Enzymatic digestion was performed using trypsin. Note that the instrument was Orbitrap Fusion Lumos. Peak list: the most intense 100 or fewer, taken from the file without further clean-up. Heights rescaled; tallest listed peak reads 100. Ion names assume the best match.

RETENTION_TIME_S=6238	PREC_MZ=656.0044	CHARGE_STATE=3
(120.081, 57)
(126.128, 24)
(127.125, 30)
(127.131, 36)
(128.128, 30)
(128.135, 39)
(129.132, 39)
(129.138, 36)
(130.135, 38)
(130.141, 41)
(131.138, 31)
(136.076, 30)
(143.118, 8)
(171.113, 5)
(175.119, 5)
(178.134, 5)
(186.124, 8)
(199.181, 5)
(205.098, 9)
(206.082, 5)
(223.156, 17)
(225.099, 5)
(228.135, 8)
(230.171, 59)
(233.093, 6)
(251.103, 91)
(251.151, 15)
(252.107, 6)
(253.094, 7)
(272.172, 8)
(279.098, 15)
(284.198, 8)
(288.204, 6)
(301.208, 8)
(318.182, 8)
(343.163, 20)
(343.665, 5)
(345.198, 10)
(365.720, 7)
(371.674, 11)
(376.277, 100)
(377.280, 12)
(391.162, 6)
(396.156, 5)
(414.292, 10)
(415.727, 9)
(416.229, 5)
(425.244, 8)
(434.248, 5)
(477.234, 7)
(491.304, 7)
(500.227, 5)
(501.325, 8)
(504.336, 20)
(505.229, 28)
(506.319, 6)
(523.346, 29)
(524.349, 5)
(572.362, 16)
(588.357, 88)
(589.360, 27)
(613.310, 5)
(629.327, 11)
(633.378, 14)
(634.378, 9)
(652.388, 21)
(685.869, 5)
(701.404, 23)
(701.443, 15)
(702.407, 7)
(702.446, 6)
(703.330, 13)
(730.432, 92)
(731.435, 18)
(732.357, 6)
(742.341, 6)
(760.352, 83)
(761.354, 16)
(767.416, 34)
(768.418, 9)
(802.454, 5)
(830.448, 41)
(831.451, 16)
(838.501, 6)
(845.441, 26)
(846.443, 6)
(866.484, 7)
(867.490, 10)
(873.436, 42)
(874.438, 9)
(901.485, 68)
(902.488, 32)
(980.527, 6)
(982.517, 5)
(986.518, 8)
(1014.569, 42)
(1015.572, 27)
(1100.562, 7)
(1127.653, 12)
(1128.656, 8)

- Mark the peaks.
  120.081 [F immonium], 126.128 [reporter], 127.125 [reporter], 127.131 [reporter], 128.128 [reporter], 128.135 [reporter], 129.132 [reporter], 129.138 [reporter], 130.135 [reporter], 130.141 [reporter], 131.138 [reporter], 136.076 [Y immonium], 230.171 [tag ion], 251.103 [a2], 252.107 [a2 13C], 279.098 [b2], 284.198 [internal-GLL], 318.182 [internal-FGL], 365.720 [y4^2], 376.277 [y1], 377.280 [y1 13C], 391.162 [internal-FQD], 425.244 [y5-H2O^2], 434.248 [y5^2], 504.336 [y2], 629.327 [y8^2], 633.378 [y3], 634.378 [y3 13C], 685.869 [y9^2], 730.432 [y4], 731.435 [y4 13C], 867.490 [y5], 982.517 [y6]

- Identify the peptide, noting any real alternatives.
  DYFGLLFQDHPEQK(tmt) (prob. 99%)

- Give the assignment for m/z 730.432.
  That's y4 at m/z 730.432, in other words the last 4 residues (PEQK), charge 1+.